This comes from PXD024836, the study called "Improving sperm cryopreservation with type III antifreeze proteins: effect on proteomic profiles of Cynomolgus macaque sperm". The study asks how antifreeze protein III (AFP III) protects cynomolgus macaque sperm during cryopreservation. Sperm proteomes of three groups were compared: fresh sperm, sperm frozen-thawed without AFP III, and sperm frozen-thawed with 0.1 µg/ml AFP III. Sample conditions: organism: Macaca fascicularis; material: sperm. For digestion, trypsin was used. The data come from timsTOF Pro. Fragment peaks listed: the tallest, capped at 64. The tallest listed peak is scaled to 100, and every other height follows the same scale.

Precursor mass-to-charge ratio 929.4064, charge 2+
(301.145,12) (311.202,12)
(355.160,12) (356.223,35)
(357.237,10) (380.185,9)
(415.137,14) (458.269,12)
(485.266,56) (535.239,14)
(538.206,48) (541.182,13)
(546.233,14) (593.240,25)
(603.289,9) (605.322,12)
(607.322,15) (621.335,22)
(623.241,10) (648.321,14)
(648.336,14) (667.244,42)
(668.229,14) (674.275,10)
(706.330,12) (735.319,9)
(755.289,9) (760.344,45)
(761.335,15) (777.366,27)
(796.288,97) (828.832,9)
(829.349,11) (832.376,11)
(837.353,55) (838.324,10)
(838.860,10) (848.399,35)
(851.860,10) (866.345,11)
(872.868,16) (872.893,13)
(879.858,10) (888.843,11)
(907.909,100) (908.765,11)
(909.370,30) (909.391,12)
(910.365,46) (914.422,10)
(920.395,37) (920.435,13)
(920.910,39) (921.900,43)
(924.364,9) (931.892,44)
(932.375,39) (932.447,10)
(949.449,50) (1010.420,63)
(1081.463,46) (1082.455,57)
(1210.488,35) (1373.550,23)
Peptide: no peptide assigned
Precursor neutral mass: 1856.798 Da